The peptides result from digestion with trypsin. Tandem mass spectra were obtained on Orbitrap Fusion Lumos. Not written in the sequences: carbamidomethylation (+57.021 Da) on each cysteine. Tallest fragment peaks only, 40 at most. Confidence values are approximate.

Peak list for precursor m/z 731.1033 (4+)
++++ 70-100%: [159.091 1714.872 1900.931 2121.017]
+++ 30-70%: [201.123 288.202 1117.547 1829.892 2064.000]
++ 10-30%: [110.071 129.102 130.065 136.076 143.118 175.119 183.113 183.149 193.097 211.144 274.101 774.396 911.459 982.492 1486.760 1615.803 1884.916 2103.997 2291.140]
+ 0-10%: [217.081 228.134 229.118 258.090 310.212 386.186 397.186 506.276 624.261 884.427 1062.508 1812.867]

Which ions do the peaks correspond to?
Y immonium 136.08
W immonium 159.09
y1 175.12
a2 201.12
SE internal 217.08
GLG internal 228.13
b2 229.12
PC internal 258.09
SEG internal 274.10
PCK internal 386.19
b3-H2O 397.19
y4 506.28
y9 1117.55
y12 1486.76
y13 1615.80
y14 1714.87
y15-NH3 1812.87
y15 1829.89
y16 1900.93
y17 2064.00
y18-NH3 2104.00
y18 2121.02
y20 2291.14

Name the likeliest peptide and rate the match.
EVWSEGLGYADVENRVPCKPETVMR
Chance of being right: 0.99
Not ruled out: none

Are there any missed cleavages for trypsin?
The peptide has 1, after R15.

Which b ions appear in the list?
b2.

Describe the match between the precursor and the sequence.
Error -0.2 ppm vs. calculated m/z 731.1035.